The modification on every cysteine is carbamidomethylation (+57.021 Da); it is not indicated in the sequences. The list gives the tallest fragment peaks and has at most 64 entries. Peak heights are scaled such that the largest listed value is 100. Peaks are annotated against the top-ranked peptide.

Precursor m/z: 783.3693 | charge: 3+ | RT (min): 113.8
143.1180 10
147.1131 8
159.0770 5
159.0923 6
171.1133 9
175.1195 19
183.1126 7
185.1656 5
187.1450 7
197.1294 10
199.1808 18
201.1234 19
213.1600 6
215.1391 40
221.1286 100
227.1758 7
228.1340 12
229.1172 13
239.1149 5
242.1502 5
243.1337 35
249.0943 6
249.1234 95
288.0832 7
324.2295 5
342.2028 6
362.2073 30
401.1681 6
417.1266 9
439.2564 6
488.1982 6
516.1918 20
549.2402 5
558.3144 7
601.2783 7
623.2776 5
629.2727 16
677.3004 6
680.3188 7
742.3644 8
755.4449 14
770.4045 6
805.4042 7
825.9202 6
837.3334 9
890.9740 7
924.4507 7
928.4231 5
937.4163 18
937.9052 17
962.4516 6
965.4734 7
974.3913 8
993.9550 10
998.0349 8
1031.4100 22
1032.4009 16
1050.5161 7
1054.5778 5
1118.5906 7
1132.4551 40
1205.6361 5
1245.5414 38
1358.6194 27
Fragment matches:
175.12	y1 +R
549.24	y5
677.30	y6 +Q
837.33	y7 +C
974.39	y8 +H
1031.41	y9 +G
1132.46	y10 +T
1245.54	y11 +I
623.28	y11(2+)
1358.62	y12 +I
937.42	y17(2+)
993.96	y18(2+) +L
249.12	b2 +TF
362.21	b3 +L
221.13	a2
159.08	TG internal
185.17	VI-28 internal
187.15	IT-28 internal
197.13	IT-18 internal
199.18	LL-28 internal
201.12	LD-28 internal
213.16	VI internal
215.14	IT internal
227.18	LL internal
229.12	LD internal
288.08	DGD internal
342.20	LLD internal
401.17	LDGD internal
417.13	DGDE internal
Potential peptides:
* TFLLDGDEVIITGHCQGD[Dehydrated]GYR (85%)
* another sequence or form (15%)
PTMs: dehydration on D18 | Calculated mass: 2347.0903 Da | Mass error: -1.8 ppm | Matched intensity: 65% | Cleavages seen: 12 of 20 | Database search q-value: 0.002 | Source protein: Fumarylacetoacetase (Fah, P25093) | Protein positions: 382-402 | Taxon: Rattus norvegicus | Precursor neutral mass: 2347.086 Da | Stretches of unproven order: T1-F2, D5-V9, G17-Y20

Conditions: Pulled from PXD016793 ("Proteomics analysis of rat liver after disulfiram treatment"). This one is from Rattus norvegicus. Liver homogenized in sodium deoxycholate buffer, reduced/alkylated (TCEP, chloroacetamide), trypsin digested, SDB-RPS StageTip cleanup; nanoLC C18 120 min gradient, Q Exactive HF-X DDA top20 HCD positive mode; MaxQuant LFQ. Sample details: strain: Sprague-Dawley; material: liver; treatment: none (standard diet alone); dose: 0 mg/kg body weight; medium: standard diet; time: 12 weeks. For digestion, trypsin was used. Spectra were acquired by HCD fragmentation.